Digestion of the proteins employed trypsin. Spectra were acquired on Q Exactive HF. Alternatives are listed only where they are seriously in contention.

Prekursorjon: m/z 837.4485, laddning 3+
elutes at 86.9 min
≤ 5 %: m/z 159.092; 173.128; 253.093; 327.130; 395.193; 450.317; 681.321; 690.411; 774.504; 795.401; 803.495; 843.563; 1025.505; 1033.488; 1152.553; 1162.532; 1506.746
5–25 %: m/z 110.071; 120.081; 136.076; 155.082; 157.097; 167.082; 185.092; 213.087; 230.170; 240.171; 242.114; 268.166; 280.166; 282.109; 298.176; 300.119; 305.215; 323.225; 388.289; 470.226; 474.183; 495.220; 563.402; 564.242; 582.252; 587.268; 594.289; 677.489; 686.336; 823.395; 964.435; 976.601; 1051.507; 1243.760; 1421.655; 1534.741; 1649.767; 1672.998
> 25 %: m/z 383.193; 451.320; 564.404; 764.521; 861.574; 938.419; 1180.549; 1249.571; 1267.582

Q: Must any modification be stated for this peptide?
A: Yes. What should be reported: a TMTpro tag on K20.

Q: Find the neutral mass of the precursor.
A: In daltons, 2509.324, from (m/z − 1.00728) × 3.

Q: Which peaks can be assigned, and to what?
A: 451.32 -> y1 +K(+304.21) | 564.40 -> y2 +I | 677.49 -> y3 +I | 764.52 -> y4 +S | 861.57 -> y5 +P | 976.60 -> y6 +D | 1243.76 -> y9 +PGI | 474.18 -> b4 | 587.27 -> b5 +I | 686.34 -> b6 +V | 823.40 -> b7 +H | 938.42 -> b8 +D | 1051.51 -> b9 +L | 1180.55 -> b10 +E | 1267.58 -> b11 +S | 1421.66 -> b13 +PG | 1534.74 -> b14 +I | 1649.77 -> b15 +D | 843.56 -> y5-H2O | 327.13 -> b3-H2O | 1033.49 -> b9-H2O | 1162.53 -> b10-H2O | 1249.57 -> b11-H2O | 795.40 -> a7 | 1152.55 -> a10 | 1506.75 -> a14 | 155.08 -> int(PG) | 157.10 -> int(SP-CO) | 167.08 -> int(SP-H2O) | 185.09 -> int(SP) | 213.09 -> int(DP) | 242.11 -> int(SPG) | 253.09 -> int(HD) | 268.17 -> int(PGI) | 280.17 -> int(PSI-H2O) | 282.11 -> int(DPS-H2O) | 298.18 -> int(PSI) | 300.12 -> int(DPS) | 383.19 -> int(PGID) | 495.22 -> int(HDLE) | 110.07 -> immonium H | 305.22 -> whole tag

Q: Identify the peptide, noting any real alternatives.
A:
  DTQEIVHDLESPGIDPSIIK(+304.21), probability 0.99

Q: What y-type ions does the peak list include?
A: y1, y2, y3, y4, y5, y6 and y9.